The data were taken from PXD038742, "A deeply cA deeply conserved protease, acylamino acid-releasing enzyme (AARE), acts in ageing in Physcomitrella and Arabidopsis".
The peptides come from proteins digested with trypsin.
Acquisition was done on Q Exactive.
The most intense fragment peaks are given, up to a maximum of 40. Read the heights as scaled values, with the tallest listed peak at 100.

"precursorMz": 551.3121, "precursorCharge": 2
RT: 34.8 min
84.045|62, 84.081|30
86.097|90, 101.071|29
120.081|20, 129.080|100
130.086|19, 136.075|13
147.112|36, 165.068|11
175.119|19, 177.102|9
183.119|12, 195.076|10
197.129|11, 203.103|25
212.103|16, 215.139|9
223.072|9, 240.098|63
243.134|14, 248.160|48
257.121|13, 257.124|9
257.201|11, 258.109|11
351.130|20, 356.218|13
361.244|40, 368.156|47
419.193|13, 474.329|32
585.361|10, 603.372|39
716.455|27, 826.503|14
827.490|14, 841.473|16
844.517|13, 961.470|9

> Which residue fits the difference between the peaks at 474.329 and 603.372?
The gap equals 129.043 and corresponds to glutamate (E), which has a residue mass of 129.043.

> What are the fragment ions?
* 147.112 = y1
* 248.160 = y2
* 361.244 = y3
* 474.329 = y4
* 603.372 = y5
* 716.455 = y6
* 844.517 = y7
* 258.109 = b2
* 130.086 = y1-NH3
* 585.361 = y5-H2O
* 826.503 = y7-H2O
* 827.490 = y7-NH3
* 240.098 = b2-H2O
* 368.156 = b3-H2O
* 197.129 = internal-LT-H2O
* 215.139 = internal-LT
* 243.134 = internal-LE
* 257.124 = internal-QQ
* 356.218 = internal-LEI
* 84.045 = immonium E-H2O
* 84.081 = immonium K-NH3
* 86.097 = immonium L/I
* 101.071 = immonium Q

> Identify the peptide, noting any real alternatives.
EQQLEILTK, probability 99%